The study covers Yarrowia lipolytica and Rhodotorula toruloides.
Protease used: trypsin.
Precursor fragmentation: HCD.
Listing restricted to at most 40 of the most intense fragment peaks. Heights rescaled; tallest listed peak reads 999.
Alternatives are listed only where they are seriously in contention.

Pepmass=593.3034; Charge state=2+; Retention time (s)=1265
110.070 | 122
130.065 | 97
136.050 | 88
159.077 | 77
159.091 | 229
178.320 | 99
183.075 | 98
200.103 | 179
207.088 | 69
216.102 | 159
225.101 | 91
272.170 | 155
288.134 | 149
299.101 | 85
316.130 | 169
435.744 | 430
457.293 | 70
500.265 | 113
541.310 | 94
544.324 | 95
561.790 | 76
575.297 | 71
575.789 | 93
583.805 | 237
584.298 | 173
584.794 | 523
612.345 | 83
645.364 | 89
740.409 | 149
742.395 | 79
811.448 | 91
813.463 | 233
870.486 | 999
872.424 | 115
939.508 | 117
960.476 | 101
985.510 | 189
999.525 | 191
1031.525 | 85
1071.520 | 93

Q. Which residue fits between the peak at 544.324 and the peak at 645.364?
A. With a residue mass of 101.048, threonine (T) matches the gap of 101.040.

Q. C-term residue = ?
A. Lysine, written K.

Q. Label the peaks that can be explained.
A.
457.293,y4+
544.324,y5+ +S
645.364,y6+ +T
813.463,y8+ +PA
870.486,y9+ +G
435.744,y9++
999.525,y10+ +E
500.265,y10++
316.130,b2+ +WE
288.134,a2+
584.298,prec-H2O++
584.794,prec-NH3++
159.091,immonium W

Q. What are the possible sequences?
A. WEGPATSGPRK
ID confidence: secure

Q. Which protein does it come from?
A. BY PROTMAP: gi|342321440|gb|EGU13374.1| ADP-ribose pyrophosphatase [Rhodotorula glutinis ATCC 204091] (FGENESH: predicted gene_2.629, A0A0K3C7C1, Rhodotorula toruloides), residues 201 to 211; it is shared, with other genes numbering 3.

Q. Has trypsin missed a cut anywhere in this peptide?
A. The missed-cleavage count is 1, with no cut after R10.